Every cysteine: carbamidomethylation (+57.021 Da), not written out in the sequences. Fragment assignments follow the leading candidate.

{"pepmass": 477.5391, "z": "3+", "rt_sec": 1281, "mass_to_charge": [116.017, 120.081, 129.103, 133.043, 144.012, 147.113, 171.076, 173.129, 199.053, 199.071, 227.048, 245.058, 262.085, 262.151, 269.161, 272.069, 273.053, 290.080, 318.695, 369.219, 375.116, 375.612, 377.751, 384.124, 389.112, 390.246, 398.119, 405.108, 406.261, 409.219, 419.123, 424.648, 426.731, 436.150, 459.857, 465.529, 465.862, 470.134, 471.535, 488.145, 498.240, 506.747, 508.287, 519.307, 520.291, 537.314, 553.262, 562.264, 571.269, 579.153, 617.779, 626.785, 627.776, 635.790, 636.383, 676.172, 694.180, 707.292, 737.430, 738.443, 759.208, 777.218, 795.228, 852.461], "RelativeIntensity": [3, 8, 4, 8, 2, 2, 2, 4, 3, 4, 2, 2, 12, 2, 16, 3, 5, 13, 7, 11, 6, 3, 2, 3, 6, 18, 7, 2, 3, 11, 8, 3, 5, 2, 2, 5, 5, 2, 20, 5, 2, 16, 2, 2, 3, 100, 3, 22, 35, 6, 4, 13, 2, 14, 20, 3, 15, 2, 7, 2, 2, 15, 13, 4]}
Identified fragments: y4 = 537.314 | y9++ = 571.269 | y9-H2O++ = 562.264 | precursor-H2O+++ = 471.535 | y5 = 636.383 | y3 = 390.246 | y4++ = 269.161 | y8++ = 506.747 | b5 = 694.180 | b6-H2O = 777.218 | y10++ = 635.790 | b6 = 795.228 | y10-H2O++ = 626.785 | b2 = 290.080 | a2 = 262.085 | y6++ = 369.219 | b3 = 419.123 | a1 = 133.043 | imm F = 120.081 | y5++ = 318.695 | y6 = 737.430 | b4 = 579.153 | y7++ = 426.731 | y1-H2O = 129.103 | y7 = 852.461 | b5-H2O = 676.172 | y4-NH3 = 520.291 | b2-H2O = 272.069 | y1 = 147.113 | y4-H2O = 519.307 | int(ECD) = 405.108
Assignment: CEECDTVFSRK
Probability: 99%
Next best: none found
Monoisotopic mass: 1429.5966 Da
Mass error: -0.8 ppm
Share of listed intensity explained: 79%
Bond coverage: 9 of 10
Precursor neutral mass: 1429.595 Da
Residues the ladder does not order: S9-R10

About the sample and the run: The sample: run type: standard. Note that fragmentation was by HCD. Origin: chemical peptide synthesis.